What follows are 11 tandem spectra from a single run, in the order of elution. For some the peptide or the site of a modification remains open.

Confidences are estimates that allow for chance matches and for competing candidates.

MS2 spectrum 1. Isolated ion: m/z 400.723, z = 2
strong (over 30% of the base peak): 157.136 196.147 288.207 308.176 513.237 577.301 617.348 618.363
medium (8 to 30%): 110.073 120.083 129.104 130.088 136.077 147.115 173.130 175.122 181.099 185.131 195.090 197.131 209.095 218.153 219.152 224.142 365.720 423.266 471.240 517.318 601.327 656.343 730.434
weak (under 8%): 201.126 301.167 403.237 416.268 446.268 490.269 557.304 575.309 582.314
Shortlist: no reliable match
Neutral mass: 799.431 Da

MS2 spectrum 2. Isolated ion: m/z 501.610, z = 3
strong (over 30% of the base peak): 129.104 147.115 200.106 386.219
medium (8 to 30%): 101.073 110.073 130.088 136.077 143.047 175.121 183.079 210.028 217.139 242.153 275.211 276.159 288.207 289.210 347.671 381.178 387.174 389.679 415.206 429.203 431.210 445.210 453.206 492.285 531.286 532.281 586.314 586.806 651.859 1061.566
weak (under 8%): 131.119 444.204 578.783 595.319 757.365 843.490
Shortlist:
  AQLQSMNQNAIKR via the M+1 peak: 0.90
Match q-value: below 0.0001; Neutral mass: 1501.808 Da (M+1 peak)
Ions assigned: imm. Q 101.073 | y1 175.121 | b2-NH3 183.079 | b2 200.106 | y9 2+ 531.286 | y10-H2O 2+ 586.314 | y10-NH3 2+ 586.806 | y10 2+ 595.319 | y11 2+ 651.859 | y7 843.490 | y9 1061.566

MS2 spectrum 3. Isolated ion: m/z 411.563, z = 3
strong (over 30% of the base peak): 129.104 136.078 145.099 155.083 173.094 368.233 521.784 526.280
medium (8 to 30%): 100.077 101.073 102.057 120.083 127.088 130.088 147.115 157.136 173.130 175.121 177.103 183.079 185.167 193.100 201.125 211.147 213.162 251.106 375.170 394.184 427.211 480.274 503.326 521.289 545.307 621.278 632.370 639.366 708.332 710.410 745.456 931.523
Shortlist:
  SNVDAVTSIVAR via the M+1 peak: 0.20
  SN[Deamidated]VDAVTSIVAR: 0.10
  another sequence or form: 0.70
Either deamidation, or the instrument picked a heavier isotope.
Neutral mass: 1231.667 Da (M+1 peak)
Ions assigned (top candidate): y1 175.121 | y7 745.456 | y9 931.523

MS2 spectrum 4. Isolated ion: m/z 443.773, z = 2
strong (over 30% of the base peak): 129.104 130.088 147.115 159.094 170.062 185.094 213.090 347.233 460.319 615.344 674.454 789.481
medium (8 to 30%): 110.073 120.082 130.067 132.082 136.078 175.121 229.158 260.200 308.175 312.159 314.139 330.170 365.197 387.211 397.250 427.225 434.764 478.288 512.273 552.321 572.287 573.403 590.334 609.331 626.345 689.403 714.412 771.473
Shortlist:
  PDTIISIK: 0.99
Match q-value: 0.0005; Neutral mass: 885.531 Da
Ions assigned: y1-H2O 129.104 | y1-NH3 130.088 | y1 147.115 | a2 185.094 | b2 213.090 | y2 260.200 | internal DTI-H2O 312.159 | b3 314.139 | internal DTI 330.170 | y3 347.233 | b4 427.225 | parent-H2O 2+ 434.764 | y4 460.319 | y5 573.403 | b6-H2O 609.331 | y6 674.454 | y7-H2O 771.473 | y7 789.481

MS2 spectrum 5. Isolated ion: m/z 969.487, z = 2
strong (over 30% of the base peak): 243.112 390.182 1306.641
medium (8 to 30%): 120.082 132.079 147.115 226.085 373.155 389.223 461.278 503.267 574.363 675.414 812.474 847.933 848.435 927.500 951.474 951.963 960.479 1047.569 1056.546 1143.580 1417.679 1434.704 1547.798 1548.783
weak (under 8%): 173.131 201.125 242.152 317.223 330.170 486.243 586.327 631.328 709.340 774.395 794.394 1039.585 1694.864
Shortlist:
  NQFIQYSEDHTIGSGLK via the M+1 peak: 0.99
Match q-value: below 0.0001; Neutral mass: 1936.959 Da (M+1 peak)
Ions assigned: imm. F 120.082 | y1 147.115 | b2-NH3 226.085 | internal IQ 242.152 | b2 243.112 | y3 317.223 | b3-NH3 373.155 | internal QFI 389.223 | b3 390.182 | y5 461.278 | b4-NH3 486.243 | b4 503.267 | y6 574.363 | b5 631.328 | y7 675.414 | y13-NH3 2+ 709.340 | y14 2+ 774.395 | b6 794.394 | y8 812.474 | y15 2+ 847.933 | y15 2+ 13C 848.435 | y9 927.500 | parent-NH3 2+ 960.479 | y10 1056.546 | y11 1143.580 | y12 1306.641 | y13-NH3 1417.679 | y13 1434.704 | y14 1547.798 | y15 1694.864

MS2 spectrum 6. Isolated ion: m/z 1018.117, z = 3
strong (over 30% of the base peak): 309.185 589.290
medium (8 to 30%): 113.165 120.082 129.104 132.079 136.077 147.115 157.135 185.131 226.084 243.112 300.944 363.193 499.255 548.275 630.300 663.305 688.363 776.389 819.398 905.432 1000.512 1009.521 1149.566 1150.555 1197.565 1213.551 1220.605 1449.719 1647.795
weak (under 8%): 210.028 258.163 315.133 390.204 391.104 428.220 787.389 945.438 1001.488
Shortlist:
  NQSSDYLHGVGDM[Oxidation]YDGVSYQMVPESEK via the M+1 peak: 0.80
  NQSSDYLHGVGDMYDGVSYQM[Oxidation]VPESEK via the M+1 peak: 0.05
Same sequence; the site is what is uncertain.
Source protein: LCP family protein (KII88_02755, A0AB35FXY2); Location: 319-345; Neutral mass: 3051.329 Da (M+1 peak)
Ions assigned (top candidate): y1-H2O 129.104 | imm. Y 136.077 | y1 147.115 | b2-NH3 226.084 | b2 243.112 | y3 363.193 | y5 589.290 | y6 688.363 | y7 819.398 | y10 1197.565

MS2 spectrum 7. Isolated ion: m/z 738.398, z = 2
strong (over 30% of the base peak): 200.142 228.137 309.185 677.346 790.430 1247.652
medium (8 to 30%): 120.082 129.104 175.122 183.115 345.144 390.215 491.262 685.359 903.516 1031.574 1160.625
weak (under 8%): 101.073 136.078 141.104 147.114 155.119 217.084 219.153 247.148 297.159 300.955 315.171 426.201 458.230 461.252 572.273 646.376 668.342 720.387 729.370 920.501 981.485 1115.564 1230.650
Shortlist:
  NISEQIIWTSQR via the M+1 peak: 0.99
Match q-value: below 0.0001; Source protein: CRISPR-associated endonuclease Cas1 (cas1, A0AB35FYN8); Location: 89-100; Neutral mass: 1474.781 Da (M+1 peak)
Ions assigned: imm. Q 101.073 | y1 175.122 | a2 200.142 | internal SE 217.084 | b2 228.137 | b3-H2O 297.159 | b3 315.171 | internal SEQ 345.144 | y3 390.215 | b4-H2O 426.201 | internal ISEQ 458.230 | y4 491.262 | b5 572.273 | y5 677.346 | b6 685.359 | y6 790.430 | y7 903.516 | y8 1031.574 | y9 1160.625 | y10 1247.652

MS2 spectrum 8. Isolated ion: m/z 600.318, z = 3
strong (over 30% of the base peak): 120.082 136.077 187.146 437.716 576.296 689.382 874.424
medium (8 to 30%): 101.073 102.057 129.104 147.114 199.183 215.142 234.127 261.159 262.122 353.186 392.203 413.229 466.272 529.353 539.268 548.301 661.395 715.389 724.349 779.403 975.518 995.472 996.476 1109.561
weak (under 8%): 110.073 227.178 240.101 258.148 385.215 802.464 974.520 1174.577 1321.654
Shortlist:
  RAANYLIGDVNAFMNK via the M+2 peak: 0.99
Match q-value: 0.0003; Neutral mass: 1797.932 Da (M+2 peak)
Ions assigned: imm. F 120.082 | y1-H2O 129.104 | imm. Y 136.077 | y1 147.114 | y2 261.159 | internal IGDV 385.215 | y3 392.203 | b4 413.229 | y4 539.268 | a5 548.301 | b5 576.296 | b6 689.382 | y6 724.349 | b7 802.464 | b9 974.520 | b9 13C 975.518 | y9 995.472 | y9 13C 996.476

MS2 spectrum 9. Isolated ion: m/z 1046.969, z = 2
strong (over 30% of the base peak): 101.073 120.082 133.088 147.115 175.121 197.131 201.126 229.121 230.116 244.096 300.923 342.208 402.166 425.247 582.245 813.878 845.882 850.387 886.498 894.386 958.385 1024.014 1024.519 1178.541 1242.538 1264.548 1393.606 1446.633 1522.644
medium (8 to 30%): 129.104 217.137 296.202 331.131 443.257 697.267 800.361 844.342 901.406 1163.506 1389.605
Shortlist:
  ASQDPFGFGNINFDEMM[Oxidation]R via the M+1 peak: 0.50
  ASQDPFGFGNINFDEM[Oxidation]MR via the M+1 peak: 0.45
Same sequence; the site is what is uncertain.
Neutral mass: 2091.923 Da (M+1 peak)
Ions assigned (top candidate): imm. Q 101.073 | imm. F 120.082 | y1 175.121 | internal SQD 331.131 | b4 402.166 | y4 582.245 | y5 697.267 | y14-CH4SO 2+ 813.878 | y6 844.342 | y14 2+ 845.882 | b8 850.387 | y15-H2O 2+ 894.386 | y7 958.385 | y10-CH4SO 1178.541 | y10 1242.538 | y11 1389.605 | y12 1446.633

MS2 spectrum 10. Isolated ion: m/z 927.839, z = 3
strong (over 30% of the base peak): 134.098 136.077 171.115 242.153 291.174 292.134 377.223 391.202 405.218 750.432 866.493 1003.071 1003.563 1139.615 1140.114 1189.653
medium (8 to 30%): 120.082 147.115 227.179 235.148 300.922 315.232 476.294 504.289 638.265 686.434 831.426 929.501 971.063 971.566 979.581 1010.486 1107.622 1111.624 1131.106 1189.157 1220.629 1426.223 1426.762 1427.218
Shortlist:
  IGAYVGTDPTADSLHLGHLIPFM[Oxidation]VLK: 0.40
  another sequence or form: 0.60
Neutral mass: 2780.495 Da
Ions assigned: imm. F 120.082 | imm. Y 136.077 | y1 147.115 | b2 171.115 | b3 242.153 | internal GAY 292.134 | a4 377.223 | internal GAYV 391.202 | b4 405.218 | a5 476.294 | b5 504.289 | y6-CH4SO 686.434 | y6 750.432 | y18-CH4SO 2+ 971.063 | y18-CH4SO 2+ 13C 971.566 | y18 2+ 1003.071 | y21-NH3 2+ 1131.106 | y21 2+ 1139.615 | y21 2+ 13C 1140.114 | y22 2+ 1189.157 | y22 2+ 13C 1189.653

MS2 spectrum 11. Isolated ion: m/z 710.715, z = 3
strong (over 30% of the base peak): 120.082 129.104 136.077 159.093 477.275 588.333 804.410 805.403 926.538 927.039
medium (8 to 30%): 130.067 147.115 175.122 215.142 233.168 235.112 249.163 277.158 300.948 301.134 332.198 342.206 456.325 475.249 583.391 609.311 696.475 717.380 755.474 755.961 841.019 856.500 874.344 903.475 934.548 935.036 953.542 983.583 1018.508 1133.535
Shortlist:
  LKDLIINWDDVSELNWR via the M+1 peak: 0.95
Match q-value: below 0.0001; Neutral mass: 2129.123 Da (M+1 peak)
Ions assigned: imm. W 159.093 | y1 175.122 | internal DLI 342.206 | y3 475.249 | b5 583.391 | y4 588.333 | b6 696.475 | y5 717.380 | y6 804.410 | y7 903.475 | y8 1018.508 | y9 1133.535

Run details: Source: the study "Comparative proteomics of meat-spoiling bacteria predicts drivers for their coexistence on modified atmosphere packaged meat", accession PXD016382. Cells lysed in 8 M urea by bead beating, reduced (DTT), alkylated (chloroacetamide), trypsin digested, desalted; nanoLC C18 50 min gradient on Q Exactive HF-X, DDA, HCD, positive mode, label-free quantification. Recorded for this sample: material: bacterial cells; medium: meat simulation medium; time: exponential growth phase. For digestion, trypsin was used. Instrument = Q Exactive HF-X; fragmentation = HCD.